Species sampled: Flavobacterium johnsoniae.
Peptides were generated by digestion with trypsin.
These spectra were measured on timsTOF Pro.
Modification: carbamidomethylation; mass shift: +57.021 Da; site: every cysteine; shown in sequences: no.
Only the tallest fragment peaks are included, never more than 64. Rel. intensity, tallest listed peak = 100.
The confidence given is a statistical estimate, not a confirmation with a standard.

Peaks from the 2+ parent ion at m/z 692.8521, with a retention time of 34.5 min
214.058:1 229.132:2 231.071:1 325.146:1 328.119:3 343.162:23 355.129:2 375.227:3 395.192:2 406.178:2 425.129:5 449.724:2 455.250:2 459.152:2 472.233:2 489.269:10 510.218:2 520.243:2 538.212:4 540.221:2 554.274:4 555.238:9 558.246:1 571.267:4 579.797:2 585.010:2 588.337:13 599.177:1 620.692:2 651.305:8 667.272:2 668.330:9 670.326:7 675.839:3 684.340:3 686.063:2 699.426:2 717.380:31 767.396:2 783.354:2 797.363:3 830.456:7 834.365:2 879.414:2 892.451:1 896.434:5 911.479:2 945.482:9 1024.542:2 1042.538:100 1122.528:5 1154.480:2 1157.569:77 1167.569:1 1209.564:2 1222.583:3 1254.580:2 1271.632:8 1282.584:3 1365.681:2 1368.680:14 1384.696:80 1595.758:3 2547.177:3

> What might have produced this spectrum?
{"INDPDIEVNVEK": "very high"}

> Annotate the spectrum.
325.146 → b3-H2O
343.162 → b3
375.227 → y3
472.233 → y4-NH3
489.269 → y4
538.212 → b5-NH3
555.238 → b5
588.337 → y5
651.305 → b6-NH3
668.330 → b6
684.340 → prec-NH3 2+
717.380 → y6
797.363 → b7
830.456 → y7
879.414 → b8-NH3
896.434 → b8
945.482 → y8
1024.542 → y9-H2O
1042.538 → y9
1157.569 → y10
1254.580 → y11-NH3
1271.632 → y11
1384.696 → prec